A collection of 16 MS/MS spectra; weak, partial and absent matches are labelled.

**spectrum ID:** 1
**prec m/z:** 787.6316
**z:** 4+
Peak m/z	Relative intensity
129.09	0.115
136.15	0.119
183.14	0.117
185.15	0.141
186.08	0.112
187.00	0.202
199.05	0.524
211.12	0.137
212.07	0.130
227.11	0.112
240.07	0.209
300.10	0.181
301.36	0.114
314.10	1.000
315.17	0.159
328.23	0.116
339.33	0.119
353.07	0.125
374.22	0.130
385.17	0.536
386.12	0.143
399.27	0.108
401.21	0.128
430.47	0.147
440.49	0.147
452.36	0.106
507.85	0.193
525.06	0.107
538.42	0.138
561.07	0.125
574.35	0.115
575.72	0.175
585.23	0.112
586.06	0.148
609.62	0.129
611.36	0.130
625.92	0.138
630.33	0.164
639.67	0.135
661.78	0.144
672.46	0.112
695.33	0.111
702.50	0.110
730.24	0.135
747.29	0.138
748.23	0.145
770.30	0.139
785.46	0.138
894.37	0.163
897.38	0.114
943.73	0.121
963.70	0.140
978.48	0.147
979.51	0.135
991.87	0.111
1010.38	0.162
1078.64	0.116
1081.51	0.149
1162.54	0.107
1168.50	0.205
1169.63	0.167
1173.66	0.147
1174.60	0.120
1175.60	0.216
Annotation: -
Putative peptide: unassigned

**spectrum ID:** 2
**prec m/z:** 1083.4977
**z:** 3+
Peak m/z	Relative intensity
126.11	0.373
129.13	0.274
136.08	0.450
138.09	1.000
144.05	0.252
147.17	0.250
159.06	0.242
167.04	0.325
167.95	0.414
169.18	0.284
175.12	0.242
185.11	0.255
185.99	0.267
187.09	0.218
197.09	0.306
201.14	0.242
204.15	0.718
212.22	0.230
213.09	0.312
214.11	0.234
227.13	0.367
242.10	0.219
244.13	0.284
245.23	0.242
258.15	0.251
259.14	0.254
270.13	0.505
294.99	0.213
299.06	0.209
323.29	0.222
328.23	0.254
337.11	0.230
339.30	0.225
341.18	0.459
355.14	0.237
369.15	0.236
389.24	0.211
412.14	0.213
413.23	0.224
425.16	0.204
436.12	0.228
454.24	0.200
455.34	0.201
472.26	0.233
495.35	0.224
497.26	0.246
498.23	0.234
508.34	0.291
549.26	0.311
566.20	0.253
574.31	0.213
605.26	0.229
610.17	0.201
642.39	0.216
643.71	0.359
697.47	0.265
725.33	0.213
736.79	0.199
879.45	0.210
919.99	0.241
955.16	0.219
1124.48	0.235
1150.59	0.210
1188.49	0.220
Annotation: -
Putative peptide: not identified

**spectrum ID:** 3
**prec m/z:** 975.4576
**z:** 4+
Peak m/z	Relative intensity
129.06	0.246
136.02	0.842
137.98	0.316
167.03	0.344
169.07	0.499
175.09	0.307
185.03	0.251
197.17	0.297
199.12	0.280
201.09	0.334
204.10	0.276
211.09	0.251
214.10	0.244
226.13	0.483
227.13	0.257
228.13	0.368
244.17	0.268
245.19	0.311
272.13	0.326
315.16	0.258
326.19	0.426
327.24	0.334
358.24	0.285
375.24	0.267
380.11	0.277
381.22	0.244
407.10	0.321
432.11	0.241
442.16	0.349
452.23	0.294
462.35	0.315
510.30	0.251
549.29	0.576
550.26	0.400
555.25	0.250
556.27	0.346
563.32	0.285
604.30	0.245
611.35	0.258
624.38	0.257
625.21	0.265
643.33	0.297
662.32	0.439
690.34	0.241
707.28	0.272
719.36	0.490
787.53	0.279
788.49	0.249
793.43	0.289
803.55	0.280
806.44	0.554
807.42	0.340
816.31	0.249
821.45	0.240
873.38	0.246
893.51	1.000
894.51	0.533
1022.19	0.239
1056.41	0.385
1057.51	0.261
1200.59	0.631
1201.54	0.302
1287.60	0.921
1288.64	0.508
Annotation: -
Putative peptide: none found

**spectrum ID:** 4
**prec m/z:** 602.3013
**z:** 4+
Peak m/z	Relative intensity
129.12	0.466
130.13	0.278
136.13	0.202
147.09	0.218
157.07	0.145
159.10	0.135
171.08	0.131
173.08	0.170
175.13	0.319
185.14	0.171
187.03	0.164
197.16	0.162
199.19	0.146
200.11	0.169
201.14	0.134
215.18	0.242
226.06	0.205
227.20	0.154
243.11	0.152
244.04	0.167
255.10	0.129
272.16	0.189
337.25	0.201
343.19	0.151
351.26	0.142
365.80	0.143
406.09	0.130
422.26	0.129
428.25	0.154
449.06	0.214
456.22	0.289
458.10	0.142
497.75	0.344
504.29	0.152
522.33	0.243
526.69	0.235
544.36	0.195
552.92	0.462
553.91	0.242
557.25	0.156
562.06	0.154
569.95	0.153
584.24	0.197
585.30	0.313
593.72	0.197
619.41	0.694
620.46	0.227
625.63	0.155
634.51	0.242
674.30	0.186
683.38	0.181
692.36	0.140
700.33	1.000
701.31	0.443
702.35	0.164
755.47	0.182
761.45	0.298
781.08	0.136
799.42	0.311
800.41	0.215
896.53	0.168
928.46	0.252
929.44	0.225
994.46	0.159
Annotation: y1 = 175.13, y4 = 522.33, y5 = 619.41, y6 = 800.41, y8 = 994.46, y8 2+ = 497.75, b3 = 343.19, b5 = 585.30, b6 = 700.33, b7 = 799.42, b8 = 928.46, y8-H3PO4 = 896.53, b2-NH3 = 197.16, a1 = 129.12, a4 = 428.25, y1-H2O or y2 2+ = 157.07, b4 or y11 3+ = 456.22, y10-H3PO4 2+ or y14 3+ = 569.95, y11 2+ or b6-NH3 = 683.38, b13 2+ or y13-H3PO4 2+ = 755.47, y5 13C = 620.46, b6 13C = 701.31
Putative peptide: RGELEDVELENKPPT[Phospho]PPLHR
ID confidence: firm, 99%
Modifications: phosphorylation on T15; Bond coverage: 10 of 19; Organism: Mus musculus; Order not shown by the fragments: R1-E3, L4-E5, L9-K12, P17-H19

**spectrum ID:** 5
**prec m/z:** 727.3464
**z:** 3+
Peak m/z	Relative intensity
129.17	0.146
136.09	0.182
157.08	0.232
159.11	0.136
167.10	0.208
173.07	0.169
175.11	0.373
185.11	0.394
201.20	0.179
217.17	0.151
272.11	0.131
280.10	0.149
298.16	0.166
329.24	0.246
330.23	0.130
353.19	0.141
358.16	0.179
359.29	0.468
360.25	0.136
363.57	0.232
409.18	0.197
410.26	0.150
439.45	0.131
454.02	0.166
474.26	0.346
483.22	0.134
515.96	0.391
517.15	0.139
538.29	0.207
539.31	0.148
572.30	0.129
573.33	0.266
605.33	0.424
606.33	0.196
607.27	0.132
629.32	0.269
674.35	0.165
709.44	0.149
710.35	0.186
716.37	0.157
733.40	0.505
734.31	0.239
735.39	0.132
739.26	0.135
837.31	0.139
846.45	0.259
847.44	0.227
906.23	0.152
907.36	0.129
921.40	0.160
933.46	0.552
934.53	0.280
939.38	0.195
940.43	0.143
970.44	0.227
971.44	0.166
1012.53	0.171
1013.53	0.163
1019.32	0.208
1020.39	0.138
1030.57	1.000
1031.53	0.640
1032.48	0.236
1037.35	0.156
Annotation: y1 = 175.11, y3 = 359.29, y4 = 474.26, y5 = 605.33, y6 = 733.40, y7 = 846.45, y8 = 933.46, y9 = 1030.57, y9 2+ = 515.96, y11 2+ = 629.32, b6 = 674.35, b7 = 837.31, b9 = 1037.35, y1-H2O = 157.08, y6-NH3 = 716.37, b7-H3PO4 or b14-H3PO4 2+ = 739.26, imm. Y = 136.09, y3 13C = 360.25, y5 13C = 606.33, y6 13C = 734.31, y8 13C = 934.53, y9 13C = 1031.53
Putative peptide: S[Phospho]NSPAHYSLLPSLQMDALR
ID confidence: tentative, 50%
Other possibilities: SNS[Phospho]PAHYSLLPSLQMDALR - tentative, 45%
Organism: Mus musculus

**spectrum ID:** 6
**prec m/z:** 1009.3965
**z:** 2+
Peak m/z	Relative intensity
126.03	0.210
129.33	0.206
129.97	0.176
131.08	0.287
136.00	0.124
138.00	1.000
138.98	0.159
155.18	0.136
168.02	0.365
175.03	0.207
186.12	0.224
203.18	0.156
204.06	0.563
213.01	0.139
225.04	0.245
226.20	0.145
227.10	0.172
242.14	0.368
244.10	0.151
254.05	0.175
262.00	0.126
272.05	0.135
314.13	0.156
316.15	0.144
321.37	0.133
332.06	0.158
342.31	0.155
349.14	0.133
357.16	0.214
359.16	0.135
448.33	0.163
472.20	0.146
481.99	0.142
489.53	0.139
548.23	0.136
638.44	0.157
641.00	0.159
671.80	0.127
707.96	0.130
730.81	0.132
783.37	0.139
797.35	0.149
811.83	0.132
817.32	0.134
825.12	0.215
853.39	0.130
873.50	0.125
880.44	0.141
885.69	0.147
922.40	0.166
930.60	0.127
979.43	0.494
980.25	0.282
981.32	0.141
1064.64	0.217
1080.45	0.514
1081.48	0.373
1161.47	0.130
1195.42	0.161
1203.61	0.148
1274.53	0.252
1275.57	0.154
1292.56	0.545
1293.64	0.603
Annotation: y1 = 175.03, y2 = 262.00, y3 = 349.14, y4 = 448.33, y8 = 922.40, y9 = 979.43, y10 = 1080.45, y11 = 1195.42, y12 = 1292.56, b2 = 242.14, b3 = 357.16, y2-H2O = 244.10, y7-H2O = 817.32, y12-H2O = 1274.53, b2-NH3 = 225.04, y9 13C = 980.25, y10 13C = 1081.48
Putative peptide: LQDS[Phospho]SDPDTGSEEEVSSR
ID confidence: tentative, 50%
Other possibilities: LQDSS[Phospho]DPDTGSEEEVSSR - tentative, 45%
Organism: Mus musculus

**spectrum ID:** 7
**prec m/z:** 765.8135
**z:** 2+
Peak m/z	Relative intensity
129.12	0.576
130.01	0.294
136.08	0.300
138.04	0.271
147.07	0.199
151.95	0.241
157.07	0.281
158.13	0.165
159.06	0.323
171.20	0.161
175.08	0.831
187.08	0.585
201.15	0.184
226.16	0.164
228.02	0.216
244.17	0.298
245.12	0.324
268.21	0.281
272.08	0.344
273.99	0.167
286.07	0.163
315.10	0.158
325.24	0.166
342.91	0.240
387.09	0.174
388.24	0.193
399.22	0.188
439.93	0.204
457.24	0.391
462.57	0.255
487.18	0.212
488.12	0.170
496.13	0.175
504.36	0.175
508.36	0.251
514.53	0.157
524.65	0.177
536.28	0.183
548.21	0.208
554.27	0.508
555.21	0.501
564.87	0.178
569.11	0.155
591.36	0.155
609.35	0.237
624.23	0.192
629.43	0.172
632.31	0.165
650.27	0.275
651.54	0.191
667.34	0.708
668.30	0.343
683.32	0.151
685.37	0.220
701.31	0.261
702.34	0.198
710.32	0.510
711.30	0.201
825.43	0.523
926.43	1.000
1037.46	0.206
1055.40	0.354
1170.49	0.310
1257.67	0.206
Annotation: -
Putative peptide: none found

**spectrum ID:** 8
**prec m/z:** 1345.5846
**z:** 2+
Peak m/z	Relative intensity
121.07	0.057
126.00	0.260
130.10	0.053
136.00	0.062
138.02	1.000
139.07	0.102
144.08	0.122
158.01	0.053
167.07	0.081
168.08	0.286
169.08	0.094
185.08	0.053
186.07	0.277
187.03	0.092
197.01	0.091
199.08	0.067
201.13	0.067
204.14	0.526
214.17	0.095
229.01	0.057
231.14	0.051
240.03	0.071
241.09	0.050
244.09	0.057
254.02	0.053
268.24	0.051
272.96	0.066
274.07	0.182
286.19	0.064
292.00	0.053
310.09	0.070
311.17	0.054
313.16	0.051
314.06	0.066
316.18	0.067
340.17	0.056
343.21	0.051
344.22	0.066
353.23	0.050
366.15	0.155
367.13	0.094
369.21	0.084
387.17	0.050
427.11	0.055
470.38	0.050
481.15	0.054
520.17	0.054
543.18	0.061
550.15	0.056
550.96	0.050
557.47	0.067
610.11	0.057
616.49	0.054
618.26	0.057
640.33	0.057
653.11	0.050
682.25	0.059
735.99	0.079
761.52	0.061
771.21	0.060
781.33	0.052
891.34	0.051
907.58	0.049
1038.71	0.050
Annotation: -
Putative peptide: unidentified

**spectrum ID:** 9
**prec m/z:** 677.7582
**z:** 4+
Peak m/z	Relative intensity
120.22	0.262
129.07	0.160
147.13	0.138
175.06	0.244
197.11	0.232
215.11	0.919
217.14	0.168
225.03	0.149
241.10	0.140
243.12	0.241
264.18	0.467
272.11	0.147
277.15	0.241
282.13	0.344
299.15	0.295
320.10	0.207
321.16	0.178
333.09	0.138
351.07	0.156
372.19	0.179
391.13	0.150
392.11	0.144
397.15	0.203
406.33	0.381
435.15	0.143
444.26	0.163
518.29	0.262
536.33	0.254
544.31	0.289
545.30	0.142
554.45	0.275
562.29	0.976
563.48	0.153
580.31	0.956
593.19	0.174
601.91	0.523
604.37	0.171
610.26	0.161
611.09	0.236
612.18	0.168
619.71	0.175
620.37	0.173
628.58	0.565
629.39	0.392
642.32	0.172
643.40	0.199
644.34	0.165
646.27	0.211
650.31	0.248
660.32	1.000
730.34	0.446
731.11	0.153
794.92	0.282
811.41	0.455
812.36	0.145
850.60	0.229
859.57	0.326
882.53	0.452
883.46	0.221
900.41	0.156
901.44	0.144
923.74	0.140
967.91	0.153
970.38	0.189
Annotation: y1 = 175.06, y3 = 391.13, y5 = 642.32, b2 = 243.12, b5 = 562.29, y9-H3PO4 = 970.38, y14-H3PO4 2+ = 730.34, y15-H3PO4 2+ = 794.92, y16-H3PO4 2+ = 859.57, b2-H2O = 225.03, b3-H2O = 372.19, b5-H2O = 544.31, a2 = 215.11, imm. F = 120.22, b5 13C = 563.48
Putative peptide: ELFGDDSEEEGASHHS[Phospho]GSDNHSER
ID confidence: tentative, 45%
Other possibilities: ELFGDDSEEEGAS[Phospho]HHSGSDNHSER - speculative, 30%; ELFGDDSEEEGASHHSGS[Phospho]DNHSER - speculative, 25%
Organism: Mus musculus

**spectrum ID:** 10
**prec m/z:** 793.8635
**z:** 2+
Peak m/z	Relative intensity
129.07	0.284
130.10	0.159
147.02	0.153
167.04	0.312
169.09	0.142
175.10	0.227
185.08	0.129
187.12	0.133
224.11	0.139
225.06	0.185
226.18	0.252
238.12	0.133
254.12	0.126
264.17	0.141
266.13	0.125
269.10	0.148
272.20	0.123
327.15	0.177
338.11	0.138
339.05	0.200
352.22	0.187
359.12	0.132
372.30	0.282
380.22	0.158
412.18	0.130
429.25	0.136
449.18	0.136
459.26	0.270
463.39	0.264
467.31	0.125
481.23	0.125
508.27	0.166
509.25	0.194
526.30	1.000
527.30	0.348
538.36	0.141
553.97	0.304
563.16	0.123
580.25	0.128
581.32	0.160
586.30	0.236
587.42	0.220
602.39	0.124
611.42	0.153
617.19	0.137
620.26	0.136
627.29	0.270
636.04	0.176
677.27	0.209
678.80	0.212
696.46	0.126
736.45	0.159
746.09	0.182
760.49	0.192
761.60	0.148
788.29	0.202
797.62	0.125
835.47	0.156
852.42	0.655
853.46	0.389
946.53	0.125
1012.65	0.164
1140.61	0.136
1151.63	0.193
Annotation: y1 = 147.02, y3 = 372.30, y4 = 429.25, y5 = 526.30, y6 = 627.29, y8 = 852.42, y11 = 1151.63, b3 = 269.10, y1-H2O = 129.07, y4-NH3 = 412.18, y5-H2O = 508.27, y5-NH3 = 509.25, y8-NH3 = 835.47, b4-H3PO4 = 338.11, b6-NH3 = 617.19, y5 13C = 527.30, y8 13C = 853.46
Putative peptide: NGPS[Phospho]PTTPQTPGPQK
ID confidence: good, 90%
Other possibilities: NGPSPTT[Phospho]PQTPGPQK - speculative, 5%
Modifications: phosphorylation on S4; Bond coverage: 8 of 14; Organism: Mus musculus; Order not shown by the fragments: N1-P3, P5-T7, P8-Q9, P13-Q14

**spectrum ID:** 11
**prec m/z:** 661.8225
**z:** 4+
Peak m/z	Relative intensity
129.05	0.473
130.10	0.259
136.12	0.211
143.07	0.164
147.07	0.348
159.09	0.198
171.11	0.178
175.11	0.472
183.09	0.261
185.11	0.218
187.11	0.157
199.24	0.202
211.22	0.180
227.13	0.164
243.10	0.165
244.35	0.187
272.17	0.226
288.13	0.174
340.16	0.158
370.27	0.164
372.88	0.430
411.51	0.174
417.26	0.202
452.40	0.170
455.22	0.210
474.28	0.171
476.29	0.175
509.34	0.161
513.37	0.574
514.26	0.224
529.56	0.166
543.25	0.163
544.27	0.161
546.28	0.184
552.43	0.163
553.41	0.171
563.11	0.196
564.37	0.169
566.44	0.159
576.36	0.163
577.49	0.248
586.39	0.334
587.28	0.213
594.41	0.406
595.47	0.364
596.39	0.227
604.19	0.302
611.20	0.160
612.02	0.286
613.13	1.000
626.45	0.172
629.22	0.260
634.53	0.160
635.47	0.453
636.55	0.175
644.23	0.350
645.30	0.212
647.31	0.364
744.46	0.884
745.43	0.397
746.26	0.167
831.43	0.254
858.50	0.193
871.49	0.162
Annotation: -
Putative peptide: unidentified

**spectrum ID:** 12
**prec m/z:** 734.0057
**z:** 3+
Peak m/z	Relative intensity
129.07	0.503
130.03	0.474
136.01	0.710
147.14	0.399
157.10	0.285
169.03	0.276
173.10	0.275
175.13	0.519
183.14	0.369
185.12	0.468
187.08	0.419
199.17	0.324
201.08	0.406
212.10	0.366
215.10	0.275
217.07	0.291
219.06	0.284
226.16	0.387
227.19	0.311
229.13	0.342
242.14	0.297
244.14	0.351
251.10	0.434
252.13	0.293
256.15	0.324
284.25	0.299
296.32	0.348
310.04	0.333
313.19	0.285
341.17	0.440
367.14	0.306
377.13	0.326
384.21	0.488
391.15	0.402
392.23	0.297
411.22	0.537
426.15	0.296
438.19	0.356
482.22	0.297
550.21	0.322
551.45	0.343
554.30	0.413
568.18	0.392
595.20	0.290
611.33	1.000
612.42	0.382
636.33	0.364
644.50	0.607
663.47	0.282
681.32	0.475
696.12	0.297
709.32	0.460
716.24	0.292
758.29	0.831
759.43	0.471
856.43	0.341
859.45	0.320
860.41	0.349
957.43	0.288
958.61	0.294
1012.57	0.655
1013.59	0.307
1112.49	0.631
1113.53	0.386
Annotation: y1 = 147.14, y2 = 244.14, y3 = 411.22, y4 = 482.22, y5 = 595.20, y7 = 709.32, y8 = 856.43, y9 = 957.43, b13 = 1112.49, y1-H2O = 129.07, y2-H2O = 226.16, y3-H3PO4 = 313.19, y3-H3PO4 2+ = 157.10, y4-H3PO4 = 384.21, y6-H3PO4 = 554.30, y7-H3PO4 = 611.33, y9-H3PO4 = 859.45, a2 = 183.14, b8 or y13 2+ = 681.32, y7-H3PO4 13C = 612.42, b13 13C = 1113.53
Putative peptide: IPGSPSAAASSADMTFGGLAS[Phospho]PK
ID confidence: firm, 99%
Modifications: phosphorylation on S21; Bond coverage: 9 of 22; Organism: Mus musculus; Order not shown by the fragments: I1-D13

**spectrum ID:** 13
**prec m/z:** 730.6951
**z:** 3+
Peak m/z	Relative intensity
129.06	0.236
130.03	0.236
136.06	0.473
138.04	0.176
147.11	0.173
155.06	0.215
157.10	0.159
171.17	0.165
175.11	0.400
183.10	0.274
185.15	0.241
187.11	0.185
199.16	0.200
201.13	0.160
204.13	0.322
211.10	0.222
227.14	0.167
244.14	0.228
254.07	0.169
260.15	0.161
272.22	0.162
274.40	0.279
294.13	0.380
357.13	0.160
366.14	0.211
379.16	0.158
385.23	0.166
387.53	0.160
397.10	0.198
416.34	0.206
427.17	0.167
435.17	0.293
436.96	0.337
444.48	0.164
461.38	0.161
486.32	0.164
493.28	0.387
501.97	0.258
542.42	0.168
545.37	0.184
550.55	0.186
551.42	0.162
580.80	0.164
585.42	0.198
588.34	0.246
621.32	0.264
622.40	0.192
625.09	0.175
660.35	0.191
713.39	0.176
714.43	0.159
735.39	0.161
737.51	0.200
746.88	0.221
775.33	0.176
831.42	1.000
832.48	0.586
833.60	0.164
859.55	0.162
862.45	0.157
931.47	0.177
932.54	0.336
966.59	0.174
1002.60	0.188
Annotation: y1 = 175.11, y3 = 435.17, y5 = 621.32, y7 = 831.42, y7 2+ = 416.34, y8 = 932.54, b2 = 294.13, b7 2+ = 436.96, y1-H2O = 157.10, b5-H3PO4 2+ = 274.40, b8-H3PO4 2+ = 444.48, b10-H3PO4 2+ = 545.37, b10-H2O 2+ = 585.42, b11-H3PO4 2+ = 580.80, b8 2+ or y9-H2O 2+ = 493.28, b6-H3PO4 or y12 2+ = 660.35, y7 13C = 832.48
Putative peptide: HRPS[Phospho]SLNLDSATPIADLFR
ID confidence: tentative, 40%
Other possibilities: HRPSS[Phospho]LNLDSATPIADLFR - tentative, 40%; HRPSSLNLDS[Phospho]ATPIADLFR - speculative, 20%
Organism: Mus musculus

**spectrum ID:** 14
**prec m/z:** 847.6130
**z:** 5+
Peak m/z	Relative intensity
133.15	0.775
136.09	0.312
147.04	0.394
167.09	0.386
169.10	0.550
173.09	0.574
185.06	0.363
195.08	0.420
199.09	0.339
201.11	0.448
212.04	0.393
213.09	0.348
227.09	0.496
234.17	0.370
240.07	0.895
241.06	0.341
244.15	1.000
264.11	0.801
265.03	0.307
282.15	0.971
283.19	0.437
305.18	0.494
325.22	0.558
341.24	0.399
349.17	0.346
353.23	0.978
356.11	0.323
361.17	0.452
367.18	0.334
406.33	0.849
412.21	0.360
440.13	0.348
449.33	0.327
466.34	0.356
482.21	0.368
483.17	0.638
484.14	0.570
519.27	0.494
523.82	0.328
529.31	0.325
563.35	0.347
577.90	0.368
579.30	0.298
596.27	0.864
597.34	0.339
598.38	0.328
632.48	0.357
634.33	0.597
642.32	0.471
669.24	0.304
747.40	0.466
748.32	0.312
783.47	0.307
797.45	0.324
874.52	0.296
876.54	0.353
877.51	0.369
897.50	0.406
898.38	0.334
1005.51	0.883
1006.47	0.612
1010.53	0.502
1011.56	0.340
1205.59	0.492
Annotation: -
Putative peptide: none found

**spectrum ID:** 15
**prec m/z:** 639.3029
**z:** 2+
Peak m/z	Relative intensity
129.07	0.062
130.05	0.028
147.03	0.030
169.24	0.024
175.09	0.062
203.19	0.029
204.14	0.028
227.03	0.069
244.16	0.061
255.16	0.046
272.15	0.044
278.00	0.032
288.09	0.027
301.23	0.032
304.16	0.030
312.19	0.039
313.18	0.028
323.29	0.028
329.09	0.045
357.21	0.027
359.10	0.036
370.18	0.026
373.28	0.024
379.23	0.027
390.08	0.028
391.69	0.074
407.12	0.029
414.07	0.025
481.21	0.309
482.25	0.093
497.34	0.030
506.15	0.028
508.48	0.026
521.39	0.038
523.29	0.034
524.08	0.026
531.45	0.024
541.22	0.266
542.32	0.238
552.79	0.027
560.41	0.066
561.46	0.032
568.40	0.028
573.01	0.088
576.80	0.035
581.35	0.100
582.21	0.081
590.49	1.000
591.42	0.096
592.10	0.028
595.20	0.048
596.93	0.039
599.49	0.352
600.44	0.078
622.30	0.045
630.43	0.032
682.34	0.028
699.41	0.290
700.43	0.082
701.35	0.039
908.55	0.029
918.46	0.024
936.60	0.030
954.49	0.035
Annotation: y1 = 175.09, y2 = 272.15, y3 = 329.09, y7 = 699.41, b2 = 244.16, b3 = 301.23, y2-NH3 = 255.16, y3-NH3 = 312.19, y7-NH3 = 682.34, y10-H3PO4 = 936.60, b2-NH3 = 227.03, b5-H3PO4 = 481.21, b10-H3PO4 = 908.55, a4 = 370.18, p-H3PO4 2+ = 590.49, b5-H3PO4 13C = 482.25, y7 13C = 700.43
Putative peptide: SRGPT[Phospho]PTATGPR
ID confidence: good, 95%
Modifications: phosphorylation on T5; Bond coverage: 6 of 11; Organism: Mus musculus; Order not shown by the fragments: S1-R2, P4-T5, P6-T9

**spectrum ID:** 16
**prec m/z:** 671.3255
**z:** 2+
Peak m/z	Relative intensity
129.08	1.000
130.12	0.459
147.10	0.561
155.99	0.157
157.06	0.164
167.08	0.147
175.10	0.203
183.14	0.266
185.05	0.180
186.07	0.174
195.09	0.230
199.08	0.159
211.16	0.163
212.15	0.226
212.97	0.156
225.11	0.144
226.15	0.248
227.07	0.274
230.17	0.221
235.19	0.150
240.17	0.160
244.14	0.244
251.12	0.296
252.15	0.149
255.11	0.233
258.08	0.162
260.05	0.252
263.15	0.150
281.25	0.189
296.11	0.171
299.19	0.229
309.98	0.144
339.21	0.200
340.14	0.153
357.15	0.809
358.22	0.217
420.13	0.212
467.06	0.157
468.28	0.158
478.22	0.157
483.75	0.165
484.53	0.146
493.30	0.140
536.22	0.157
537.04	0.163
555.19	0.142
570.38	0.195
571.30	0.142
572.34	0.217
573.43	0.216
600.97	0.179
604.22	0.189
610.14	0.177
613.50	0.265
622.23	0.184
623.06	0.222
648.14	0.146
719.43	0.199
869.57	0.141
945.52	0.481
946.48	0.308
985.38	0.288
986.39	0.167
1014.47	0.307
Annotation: y1 = 147.10, y2 = 260.05, y3 = 357.15, y5 = 572.34, y6 = 719.43, y8 = 945.52, b2 = 230.17, b8 = 985.38, y1-H2O = 129.08, y3-H2O = 339.21, y4-NH3 = 468.28, y9-H3PO4 = 1014.47, b2-H2O = 212.15, b3-H3PO4 = 299.19, b5-H3PO4 2+ = 263.15, y3 13C = 358.22, y8 13C = 946.48, b8 13C = 986.39
Putative peptide: KTS[Phospho]PEFSQPLK
ID confidence: firm, 98%
Modifications: phosphorylation on S3; Bond coverage: 7 of 10; Organism: Mus musculus; Order not shown by the fragments: K1-T2, P4-E5, S7-Q8

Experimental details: The sample was sourced from Mus musculus. Acquired on Orbitrap Fusion Lumos. Low-resolution MS/MS; allow 0.5 m/z on fragment masses.